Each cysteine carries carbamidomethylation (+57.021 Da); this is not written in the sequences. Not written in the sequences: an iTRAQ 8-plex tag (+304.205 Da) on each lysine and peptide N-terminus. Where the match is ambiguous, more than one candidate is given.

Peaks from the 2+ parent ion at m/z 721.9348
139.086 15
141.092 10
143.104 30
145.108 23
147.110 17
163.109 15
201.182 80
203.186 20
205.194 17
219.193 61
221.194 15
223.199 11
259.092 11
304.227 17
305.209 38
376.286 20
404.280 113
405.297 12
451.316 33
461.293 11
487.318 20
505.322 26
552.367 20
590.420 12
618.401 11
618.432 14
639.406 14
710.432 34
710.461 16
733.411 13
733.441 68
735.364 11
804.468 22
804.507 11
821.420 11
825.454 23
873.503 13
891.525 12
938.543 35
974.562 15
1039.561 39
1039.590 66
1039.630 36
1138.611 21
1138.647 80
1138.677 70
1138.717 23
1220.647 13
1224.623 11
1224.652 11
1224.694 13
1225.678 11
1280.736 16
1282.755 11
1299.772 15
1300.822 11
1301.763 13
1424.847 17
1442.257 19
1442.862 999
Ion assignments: 305.209: cleaved tag; 376.286: a1; 404.280: b1; 451.316: y1; 487.318: b2-H2O; 505.322: b2; 552.367: y2; 590.420: a3; 618.401: b3; 639.406: y3; 710.432: y4; 733.441: b4; 804.468: b5; 825.454: y5; 873.503: b6-H2O; 891.525: b6; 938.543: y6; 974.562: b7-H2O; 1039.590: y7; 1442.862: parent
Peptide call: VTLDASTK (0.99)
Chemical formula: C49[13C]14H111N15[15N]2O20
Precursor mass error: -3.5 ppm
Backbone bonds with an ion: 7 of 7
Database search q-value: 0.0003
Measured neutral mass: 1441.855 Da

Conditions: The specimen is from Arachis hypogaea. Recorded for this sample: run type: fraction series; material: shell; extract: high-pH reversed-phase peptide fraction; itraq channels: mixed treatment conditions. The peptides come from proteins digested with trypsin. The spectra were recorded on TripleTOF 5600.